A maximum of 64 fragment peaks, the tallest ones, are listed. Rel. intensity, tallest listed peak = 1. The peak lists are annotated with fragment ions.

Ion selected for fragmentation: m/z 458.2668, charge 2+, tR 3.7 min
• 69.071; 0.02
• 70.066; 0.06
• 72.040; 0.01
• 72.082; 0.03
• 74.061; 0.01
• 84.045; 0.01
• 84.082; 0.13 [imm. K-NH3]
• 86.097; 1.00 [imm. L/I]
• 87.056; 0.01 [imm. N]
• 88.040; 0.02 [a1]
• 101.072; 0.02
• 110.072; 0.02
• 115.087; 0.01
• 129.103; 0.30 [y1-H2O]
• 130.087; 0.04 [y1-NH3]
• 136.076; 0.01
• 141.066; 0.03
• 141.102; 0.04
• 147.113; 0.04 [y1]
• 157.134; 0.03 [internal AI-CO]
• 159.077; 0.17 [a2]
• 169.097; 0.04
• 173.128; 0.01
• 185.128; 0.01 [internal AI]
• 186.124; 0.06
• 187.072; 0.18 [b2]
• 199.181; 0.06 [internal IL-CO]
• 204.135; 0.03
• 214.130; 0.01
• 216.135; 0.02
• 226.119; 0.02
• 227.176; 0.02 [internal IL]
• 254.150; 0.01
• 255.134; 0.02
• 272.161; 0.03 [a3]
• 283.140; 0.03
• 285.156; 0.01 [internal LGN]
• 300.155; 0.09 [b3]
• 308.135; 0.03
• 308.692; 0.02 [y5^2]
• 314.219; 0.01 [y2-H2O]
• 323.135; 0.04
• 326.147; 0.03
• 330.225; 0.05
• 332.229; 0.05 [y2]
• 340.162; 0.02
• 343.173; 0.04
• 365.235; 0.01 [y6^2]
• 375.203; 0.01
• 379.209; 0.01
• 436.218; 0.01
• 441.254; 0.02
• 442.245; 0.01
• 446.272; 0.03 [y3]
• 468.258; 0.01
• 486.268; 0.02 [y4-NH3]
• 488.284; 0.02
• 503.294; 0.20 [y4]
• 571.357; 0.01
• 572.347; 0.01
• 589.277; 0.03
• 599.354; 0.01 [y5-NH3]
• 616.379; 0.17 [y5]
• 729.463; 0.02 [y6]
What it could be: {"DAILGNK[Carbamidomethyl]K": "likely"}

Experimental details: The origin of the sample is Nitrospira moscoviensis. Sample details: strain: M-1; genome: NZ_CP011801.1; material: cells; medium: NOB mineral salts medium with nitrite; setting: membrane bioreactor, steady state; extract: membrane protein fraction (DDM solubilised). Proteolysis: trypsin. MS instrument: Q Exactive.